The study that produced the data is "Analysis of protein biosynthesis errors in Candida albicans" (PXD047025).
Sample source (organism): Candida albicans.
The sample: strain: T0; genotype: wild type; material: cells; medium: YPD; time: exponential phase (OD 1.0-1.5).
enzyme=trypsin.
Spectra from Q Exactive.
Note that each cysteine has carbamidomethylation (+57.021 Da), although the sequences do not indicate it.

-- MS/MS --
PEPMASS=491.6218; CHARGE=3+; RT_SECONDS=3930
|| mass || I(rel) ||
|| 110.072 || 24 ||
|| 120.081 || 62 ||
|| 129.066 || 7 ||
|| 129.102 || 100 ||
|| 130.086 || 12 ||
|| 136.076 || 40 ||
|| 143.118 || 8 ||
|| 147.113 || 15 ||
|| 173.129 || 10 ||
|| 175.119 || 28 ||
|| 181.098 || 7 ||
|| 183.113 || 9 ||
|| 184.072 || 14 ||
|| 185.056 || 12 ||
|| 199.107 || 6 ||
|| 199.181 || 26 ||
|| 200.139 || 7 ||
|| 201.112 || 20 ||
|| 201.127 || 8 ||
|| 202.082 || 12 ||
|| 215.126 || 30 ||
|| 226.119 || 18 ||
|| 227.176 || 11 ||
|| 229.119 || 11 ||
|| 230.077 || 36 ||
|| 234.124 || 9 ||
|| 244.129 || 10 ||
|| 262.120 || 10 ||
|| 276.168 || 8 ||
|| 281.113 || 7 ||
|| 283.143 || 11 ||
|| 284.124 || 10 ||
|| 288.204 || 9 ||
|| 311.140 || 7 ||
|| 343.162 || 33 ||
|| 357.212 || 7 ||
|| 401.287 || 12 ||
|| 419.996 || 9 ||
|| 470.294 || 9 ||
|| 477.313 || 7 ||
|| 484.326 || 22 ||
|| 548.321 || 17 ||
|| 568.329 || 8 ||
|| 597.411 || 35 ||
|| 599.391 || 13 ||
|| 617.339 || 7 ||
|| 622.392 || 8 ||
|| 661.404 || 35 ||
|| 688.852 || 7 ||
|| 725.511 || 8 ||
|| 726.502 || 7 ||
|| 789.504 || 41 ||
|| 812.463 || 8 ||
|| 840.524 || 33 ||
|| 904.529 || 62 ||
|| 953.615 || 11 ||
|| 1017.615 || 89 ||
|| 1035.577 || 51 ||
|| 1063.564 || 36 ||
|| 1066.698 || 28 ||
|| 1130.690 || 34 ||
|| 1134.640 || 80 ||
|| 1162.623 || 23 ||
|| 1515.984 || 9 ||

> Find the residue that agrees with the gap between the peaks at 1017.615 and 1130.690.
It works out to 113.075, which fits leucine or isoleucine (L/I) (residue mass 113.084).

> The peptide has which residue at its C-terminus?
Arginine (R).

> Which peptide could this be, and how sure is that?
NDLILDKLM[Oxidation]LIR
Confidence in the match: 99%

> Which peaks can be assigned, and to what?
y1 = 175.119; y2 = 288.204; y3 = 401.287; y4 = 548.321; y5 = 661.404; y6 = 789.504; y7 = 904.529; y8 = 1017.615; y9 = 1130.690; y10²⁺ = 622.392; b2 = 230.077; b3 = 343.162; b7 = 812.463; y4-CH4SO = 484.326; y5-CH4SO = 597.411; y8-CH4SO = 953.615; y9-CH4SO = 1066.698; a2 = 202.082; LDK internal = 357.212